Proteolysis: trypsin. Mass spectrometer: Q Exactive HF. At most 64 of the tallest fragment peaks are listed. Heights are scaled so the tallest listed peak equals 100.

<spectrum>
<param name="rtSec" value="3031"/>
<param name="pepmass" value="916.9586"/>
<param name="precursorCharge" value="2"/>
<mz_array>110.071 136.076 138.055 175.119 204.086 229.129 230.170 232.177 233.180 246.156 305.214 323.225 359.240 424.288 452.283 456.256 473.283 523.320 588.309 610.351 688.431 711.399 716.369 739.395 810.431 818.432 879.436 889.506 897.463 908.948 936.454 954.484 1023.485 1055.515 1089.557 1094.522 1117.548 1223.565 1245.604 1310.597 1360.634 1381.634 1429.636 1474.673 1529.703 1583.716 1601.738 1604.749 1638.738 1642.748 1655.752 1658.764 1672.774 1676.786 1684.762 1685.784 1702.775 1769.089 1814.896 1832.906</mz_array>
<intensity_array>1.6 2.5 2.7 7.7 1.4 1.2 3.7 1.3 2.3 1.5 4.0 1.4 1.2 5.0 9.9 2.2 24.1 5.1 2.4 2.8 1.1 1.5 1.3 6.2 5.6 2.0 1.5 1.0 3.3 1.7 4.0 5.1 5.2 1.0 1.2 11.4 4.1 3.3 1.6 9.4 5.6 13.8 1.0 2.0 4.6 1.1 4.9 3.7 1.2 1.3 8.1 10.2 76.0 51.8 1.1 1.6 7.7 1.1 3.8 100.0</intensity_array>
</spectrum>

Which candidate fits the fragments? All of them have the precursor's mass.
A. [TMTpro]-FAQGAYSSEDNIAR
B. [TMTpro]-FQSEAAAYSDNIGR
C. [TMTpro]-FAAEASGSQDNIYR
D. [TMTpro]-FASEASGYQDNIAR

Candidate D.

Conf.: 0.99
Fragment assignments: 136.076 (imm. Y); 175.119 (y1); 229.129 (y2-17); 246.156 (y2); 305.214 (whole tag); 359.240 (y3); 424.288 (a1); 452.283 (b1); 456.256 (y4-17); 473.283 (y4); 523.320 (b2); 588.309 (y5); 610.351 (b3); 711.399 (a4); 716.369 (y6); 739.395 (b4); 810.431 (b5); 879.436 (y7); 897.463 (b6); 936.454 (y8); 954.484 (b7); 1023.485 (y9); 1089.557 (a8); 1094.522 (y10); 1117.548 (b8); 1223.565 (y11); 1245.604 (b9); 1310.597 (y12); 1360.634 (b10); 1381.634 (y13); 1474.673 (b11); 1832.906 (p)